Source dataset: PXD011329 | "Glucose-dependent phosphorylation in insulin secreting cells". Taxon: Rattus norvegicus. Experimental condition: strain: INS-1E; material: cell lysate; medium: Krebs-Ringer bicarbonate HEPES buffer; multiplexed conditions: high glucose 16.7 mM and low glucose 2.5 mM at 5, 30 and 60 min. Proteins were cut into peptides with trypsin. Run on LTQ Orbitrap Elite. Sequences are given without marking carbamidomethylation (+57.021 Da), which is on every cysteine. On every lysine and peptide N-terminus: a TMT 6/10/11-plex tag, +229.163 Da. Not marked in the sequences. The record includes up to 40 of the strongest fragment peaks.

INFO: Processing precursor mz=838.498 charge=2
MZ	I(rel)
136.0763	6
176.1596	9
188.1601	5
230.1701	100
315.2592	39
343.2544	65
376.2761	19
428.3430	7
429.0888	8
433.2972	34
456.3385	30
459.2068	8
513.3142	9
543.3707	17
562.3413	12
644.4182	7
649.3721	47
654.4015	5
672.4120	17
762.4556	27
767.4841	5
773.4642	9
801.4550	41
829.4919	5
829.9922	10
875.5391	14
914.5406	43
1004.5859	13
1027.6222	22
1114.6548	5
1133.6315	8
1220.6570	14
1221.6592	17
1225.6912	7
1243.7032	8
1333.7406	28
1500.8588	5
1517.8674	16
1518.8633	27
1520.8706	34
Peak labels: 376.2761 is y_1 +K, 433.2972 is y_2 +G, 562.3413 is y_3 +E, 649.3721 is y_4 +S, 762.4556 is y_5 +I, 875.5391 is y_6 +L, 1004.5859 is y_7 +E, 1133.6315 is y_8 +E, 1220.6570 is y_9 +S, 1333.7406 is y_10 +L, 343.2544 is b_1 +I, 456.3385 is b_2 +L, 543.3707 is b_3 +S, 672.4120 is b_4 +E, 801.4550 is b_5 +E, 914.5406 is b_6 +L, 1027.6222 is b_7 +I, 1114.6548 is b_8 +S, 1243.7032 is b_9 +E, 654.4015 is b_4-18, 1225.6912 is b_9-18, 315.2592 is a_1, 428.3430 is a_2, 644.4182 is a_4, 773.4642 is a_5, 829.4919 is precursor-18(2+), 829.9922 is precursor-17(2+), 459.2068 is int LSEE, 230.1701 is intact tag, 1221.6592 is y_9 iso1
Potential peptides: {"ILSEELISEGK": "99%"}
Chemical formula: C69[13C]8H132N14[15N]2O24; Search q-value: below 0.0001; Protein match: ADP-sugar pyrophosphatase (Nudt5, Q6AY63); Location: 17-27; Organism: Rattus norvegicus; Precursor neutral mass: 1674.981 Da; Order taken from the database: none